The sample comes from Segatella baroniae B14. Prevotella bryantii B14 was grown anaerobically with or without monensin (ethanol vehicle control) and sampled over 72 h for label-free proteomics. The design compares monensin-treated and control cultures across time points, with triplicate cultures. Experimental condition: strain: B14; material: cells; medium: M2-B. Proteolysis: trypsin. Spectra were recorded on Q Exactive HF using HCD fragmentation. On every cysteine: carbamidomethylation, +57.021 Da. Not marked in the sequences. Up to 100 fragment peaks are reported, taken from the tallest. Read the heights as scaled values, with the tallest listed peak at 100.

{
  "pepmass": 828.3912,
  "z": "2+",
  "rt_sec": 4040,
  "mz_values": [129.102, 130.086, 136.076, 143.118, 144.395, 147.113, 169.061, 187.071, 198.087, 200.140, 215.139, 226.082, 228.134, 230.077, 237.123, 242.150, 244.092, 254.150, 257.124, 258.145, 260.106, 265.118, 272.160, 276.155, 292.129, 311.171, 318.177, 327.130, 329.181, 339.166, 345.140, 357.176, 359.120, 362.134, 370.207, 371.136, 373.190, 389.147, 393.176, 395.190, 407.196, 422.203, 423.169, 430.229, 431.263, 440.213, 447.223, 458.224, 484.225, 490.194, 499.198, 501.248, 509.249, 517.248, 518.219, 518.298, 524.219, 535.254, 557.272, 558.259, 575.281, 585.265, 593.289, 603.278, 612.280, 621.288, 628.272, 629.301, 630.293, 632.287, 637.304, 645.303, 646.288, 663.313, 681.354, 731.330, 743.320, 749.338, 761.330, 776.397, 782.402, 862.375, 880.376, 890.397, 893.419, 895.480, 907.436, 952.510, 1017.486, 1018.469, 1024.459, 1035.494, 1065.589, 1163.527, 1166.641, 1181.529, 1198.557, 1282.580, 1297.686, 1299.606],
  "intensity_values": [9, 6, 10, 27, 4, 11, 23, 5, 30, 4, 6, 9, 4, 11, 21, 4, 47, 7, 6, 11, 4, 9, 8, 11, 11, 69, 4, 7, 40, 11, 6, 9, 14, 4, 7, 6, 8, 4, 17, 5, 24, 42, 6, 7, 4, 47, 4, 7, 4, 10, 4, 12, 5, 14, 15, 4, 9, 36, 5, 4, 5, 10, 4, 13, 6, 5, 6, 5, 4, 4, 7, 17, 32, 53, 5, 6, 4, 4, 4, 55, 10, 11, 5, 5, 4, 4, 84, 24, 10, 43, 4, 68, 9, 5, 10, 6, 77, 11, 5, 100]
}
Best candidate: EGGITYQMIQQMEK
Probability correct: 99%
Other possibilities: none
Modified residues: none
Elemental formula: C70H114N18O24S2
Calculated monoisotopic mass: 1654.7695 Da
Taxon: Segatella baroniae
Peak identities:
147.113 → y1
276.155 → y2
407.196 → y3
535.254 → y4
663.313 → y5
776.397 → y6
907.436 → y7
1035.494 → y8
1198.557 → y9
1299.606 → y10
187.071 → b2
244.092 → b3
357.176 → b4
458.224 → b5
621.288 → b6
129.102 → y1-H2O
130.086 → y1-NH3
258.145 → y2-H2O
517.248 → y4-H2O
645.303 → y5-H2O
646.288 → y5-NH3
1017.486 → y8-H2O
1018.469 → y8-NH3
509.249 → y8-H2O++
1181.529 → y9-NH3
1282.580 → y10-NH3
169.061 → b2-H2O
226.082 → b3-H2O
339.166 → b4-H2O
440.213 → b5-H2O
603.278 → b6-H2O
731.330 → b7-H2O
862.375 → b8-H2O
329.181 → a4
430.229 → a5
593.289 → a6
215.139 → int IT
228.134 → int GGI
237.123 → int TY-CO
242.150 → int IQ
254.150 → int GIT-H2O
257.124 → int QQ
260.106 → int QM
265.118 → int TY
272.160 → int GIT
292.129 → int YQ
370.207 → int IQQ
371.136 → int QME-H2O
373.190 → int QMI
389.147 → int QME
393.176 → int TYQ
423.169 → int YQM
501.248 → int QMIQ
524.219 → int TYQM
136.076 → Y immonium